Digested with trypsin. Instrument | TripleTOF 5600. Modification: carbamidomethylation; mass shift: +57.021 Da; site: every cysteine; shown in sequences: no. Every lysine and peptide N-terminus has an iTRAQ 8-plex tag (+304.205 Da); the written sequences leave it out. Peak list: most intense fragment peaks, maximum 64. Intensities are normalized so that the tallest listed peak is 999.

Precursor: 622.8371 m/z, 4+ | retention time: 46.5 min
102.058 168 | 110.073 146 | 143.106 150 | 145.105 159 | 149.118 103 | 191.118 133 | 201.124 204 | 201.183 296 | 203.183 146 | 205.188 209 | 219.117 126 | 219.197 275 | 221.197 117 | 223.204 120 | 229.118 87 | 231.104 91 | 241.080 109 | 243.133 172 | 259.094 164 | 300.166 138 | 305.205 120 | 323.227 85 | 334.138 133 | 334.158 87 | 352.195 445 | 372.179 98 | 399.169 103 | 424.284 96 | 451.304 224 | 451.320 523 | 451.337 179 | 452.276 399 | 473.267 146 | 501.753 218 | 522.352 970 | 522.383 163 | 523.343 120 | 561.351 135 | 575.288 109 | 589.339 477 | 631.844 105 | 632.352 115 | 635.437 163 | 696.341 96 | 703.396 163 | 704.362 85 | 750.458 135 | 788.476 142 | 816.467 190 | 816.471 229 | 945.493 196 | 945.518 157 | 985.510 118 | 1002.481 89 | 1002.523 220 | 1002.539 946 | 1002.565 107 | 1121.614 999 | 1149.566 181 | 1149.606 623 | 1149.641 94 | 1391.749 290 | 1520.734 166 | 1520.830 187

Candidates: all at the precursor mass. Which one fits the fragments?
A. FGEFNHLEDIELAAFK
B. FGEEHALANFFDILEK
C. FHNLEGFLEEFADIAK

Which one? C, FHNLEGFLEEFADIAK. Number of matched b and y ions: 3 for A, 2 for B and 15 for C.

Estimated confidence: almost certain, 99%
Identified fragments: 522.352 is y2; 1002.539 is b6; 1149.606 is b7; 451.320 is y1; 589.339 is b2; 352.195 is b3^2; 452.276 is b1; 1391.749 is b9; 201.124 is int DI-28; 816.467 is b4; 243.133 is int LE; 259.094 is int EE; 635.437 is y3; 703.396 is b3; 945.518 is b5; 110.073 is Imm-H; 473.267 is b5^2; 788.476 is a4; 561.351 is a2; 750.458 is y4; 334.138 is int EGF; 985.510 is b6-17; 241.080 is int EE-18; 631.844 is b8^2; 372.179 is int LEE; 424.284 is a1; 229.118 is int DI